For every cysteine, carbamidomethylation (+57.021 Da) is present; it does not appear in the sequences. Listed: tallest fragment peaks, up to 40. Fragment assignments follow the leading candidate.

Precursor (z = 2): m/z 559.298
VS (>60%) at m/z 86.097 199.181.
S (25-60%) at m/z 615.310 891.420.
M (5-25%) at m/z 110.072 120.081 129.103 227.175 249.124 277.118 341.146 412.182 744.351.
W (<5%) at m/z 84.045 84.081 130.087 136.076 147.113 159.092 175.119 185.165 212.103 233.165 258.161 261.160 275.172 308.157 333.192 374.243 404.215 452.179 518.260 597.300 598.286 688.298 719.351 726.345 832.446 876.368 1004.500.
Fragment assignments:
y1 +K 147.11
y3 +AG 275.17
y4 +E 404.22
y5 +N 518.26
y6 +P 615.31
y6^2+ 308.16
y7 +E 744.35
y8 +F 891.42
y9 +I 1004.50
b2 +II 227.18
b3 +F 374.24
y1-H2O 129.10
y1-NH3 130.09
y6-H2O 597.30
y6-NH3 598.29
y7-H2O 726.35
a2 199.18
int PN 212.10
int IF-CO 233.17
int FE-CO 249.12
int IF 261.16
int FE 277.12
int EPN 341.15
int PNEA 412.18
immonium E-H2O 84.05
immonium K-NH3 84.08
immonium L/I 86.10
immonium F 120.08
Leading candidate: IIFEPNEAGK
Chance of being right: 0.99
Modifications: none; Monoisotopic mass: 1116.5815 Da; Intensity explained: 92%; Bonds covered: 8 of 9; Observed mass: 1116.581 Da; Stretches of unproven order: A8-G9

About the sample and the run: The sample is from Methylocystis hydrogenophila. Sample details: strain: SC2; material: cells. The protein sample was treated with trypsin for digestion. The mass spectrometer used for acquisition was Q Exactive.